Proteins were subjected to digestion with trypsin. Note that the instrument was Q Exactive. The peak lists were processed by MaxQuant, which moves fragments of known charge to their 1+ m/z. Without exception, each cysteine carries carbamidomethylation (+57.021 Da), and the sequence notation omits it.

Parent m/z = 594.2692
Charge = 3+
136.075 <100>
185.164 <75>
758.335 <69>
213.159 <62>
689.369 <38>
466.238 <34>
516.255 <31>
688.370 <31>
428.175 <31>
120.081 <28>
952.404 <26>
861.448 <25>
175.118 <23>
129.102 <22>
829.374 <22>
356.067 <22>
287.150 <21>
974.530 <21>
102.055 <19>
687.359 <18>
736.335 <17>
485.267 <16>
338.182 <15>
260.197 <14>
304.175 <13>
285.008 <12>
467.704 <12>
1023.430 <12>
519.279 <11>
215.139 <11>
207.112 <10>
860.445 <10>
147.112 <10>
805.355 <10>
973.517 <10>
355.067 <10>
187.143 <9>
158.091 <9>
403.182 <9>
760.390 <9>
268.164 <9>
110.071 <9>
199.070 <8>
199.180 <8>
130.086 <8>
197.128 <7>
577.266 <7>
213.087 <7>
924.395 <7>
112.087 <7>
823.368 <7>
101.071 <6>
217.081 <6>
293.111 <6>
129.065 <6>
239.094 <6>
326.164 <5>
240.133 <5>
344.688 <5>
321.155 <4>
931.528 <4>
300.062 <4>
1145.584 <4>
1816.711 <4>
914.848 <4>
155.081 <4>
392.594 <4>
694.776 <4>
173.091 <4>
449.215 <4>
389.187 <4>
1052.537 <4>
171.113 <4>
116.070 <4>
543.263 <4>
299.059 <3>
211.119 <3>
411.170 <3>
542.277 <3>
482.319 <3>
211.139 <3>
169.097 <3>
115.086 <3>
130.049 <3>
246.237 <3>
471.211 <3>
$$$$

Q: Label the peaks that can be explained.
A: y1 (175.118), y2 (338.182), y3 (466.238), y5 (758.335), y6 (829.374), b2 (304.175), b4 (516.255), b6 (736.335), b7 (823.368), b8 (952.404), b9 (1023.430), y1-NH3 (158.091), y2-NH3 (321.155), y3-NH3 (449.215), y4-H2O (577.266), b2-NH3 (287.150), b7-H2O (805.355), b7-H2O++ (403.182), b8-H2O++ (467.704), imm Q (101.071), imm E (102.055), imm R-NH3 (112.087), imm F (120.081), imm Y (136.075)

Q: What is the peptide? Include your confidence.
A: FRPDYGSEAYEQYR (secure, 99%)